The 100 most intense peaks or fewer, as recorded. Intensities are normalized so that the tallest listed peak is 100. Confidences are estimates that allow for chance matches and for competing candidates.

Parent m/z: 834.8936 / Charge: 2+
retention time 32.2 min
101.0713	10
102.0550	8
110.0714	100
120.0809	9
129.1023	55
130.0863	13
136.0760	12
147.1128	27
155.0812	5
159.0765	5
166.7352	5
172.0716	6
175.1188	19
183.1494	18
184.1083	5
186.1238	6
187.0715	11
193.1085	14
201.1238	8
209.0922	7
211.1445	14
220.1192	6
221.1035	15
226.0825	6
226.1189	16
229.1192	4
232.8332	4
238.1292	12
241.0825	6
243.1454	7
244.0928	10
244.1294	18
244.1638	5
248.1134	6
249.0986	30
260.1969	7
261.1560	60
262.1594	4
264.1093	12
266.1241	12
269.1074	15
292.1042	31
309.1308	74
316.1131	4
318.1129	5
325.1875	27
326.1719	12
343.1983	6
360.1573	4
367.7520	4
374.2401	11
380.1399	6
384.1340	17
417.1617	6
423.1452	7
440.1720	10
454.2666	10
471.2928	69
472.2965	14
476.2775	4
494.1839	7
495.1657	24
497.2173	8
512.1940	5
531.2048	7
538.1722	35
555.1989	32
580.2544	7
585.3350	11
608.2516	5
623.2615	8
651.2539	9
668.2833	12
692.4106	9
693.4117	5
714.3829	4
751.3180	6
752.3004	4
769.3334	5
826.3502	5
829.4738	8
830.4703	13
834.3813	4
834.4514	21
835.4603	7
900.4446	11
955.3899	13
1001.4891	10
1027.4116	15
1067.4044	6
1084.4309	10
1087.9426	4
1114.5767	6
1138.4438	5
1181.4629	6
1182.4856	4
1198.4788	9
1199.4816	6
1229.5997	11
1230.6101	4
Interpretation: [+43.0058]-QHMDITGEENPLNK
Reliability: almost certain, 99%
Modifications: carbamylation on the N-terminus
Precursor error: +9.2 ppm
Bonds covered: 13 of 13
Source protein: Aminopeptidase B (RNPEP, Q9H4A4)
Protein positions: 381-394
Protein's organism: Homo sapiens
Order taken from the database: none
Explained peaks:
ion	m/z
Imm-Q	101.0713
Imm-E	102.0550
Imm-H	110.0714
y1-H2O	129.1023
y1-NH3	130.0863
y1	147.1128
TG internal	159.0765
b1	172.0716
PL-CO internal	183.1494
GE internal	187.0715
DI-CO internal	201.1238
PL internal	211.1445
EN-H2O internal	226.0825
DI internal	229.1192
y2-H2O	243.1454
EN internal	244.0928
y2-NH3	244.1294
y2	261.1560
y2 isotope	262.1594
HM internal	269.1074
b2-NH3	292.1042
b2	309.1308
GEE internal	316.1131
NPL internal	325.1875
MDI internal	360.1573
y3	374.2401
HMD internal	384.1340
TGEE internal	417.1617
b3-NH3	423.1452
b3	440.1720
y4-NH3	454.2666
y4	471.2928
y4 isotope	472.2965
HMDI internal	497.2173
b4-NH3	538.1722
b4	555.1989
y5	585.3350
b5-NH3	651.2539
b5	668.2833
y6	714.3829
b6-H2O	751.3180
b6-NH3	752.3004
b6	769.3334
b7	826.3502
y8	900.4446
b8	955.3899
y9	1001.4891
b9-NH3	1067.4044
b9	1084.4309
y10	1114.5767
b10-NH3	1181.4629
b10	1198.4788
b10 isotope	1199.4816
y11	1229.5997
y11 isotope	1230.6101

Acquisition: The sample is from Homo sapiens. Conditions of this sample: clinical group: histologically normal; time: adult; material: CD4+ T cells; extract: basic reversed-phase peptide fractionation; method: basic reversed-phase fractionation, LTQ Orbitrap Velos; fraction: 20. Digestion was done with trypsin. Fragmented by HCD.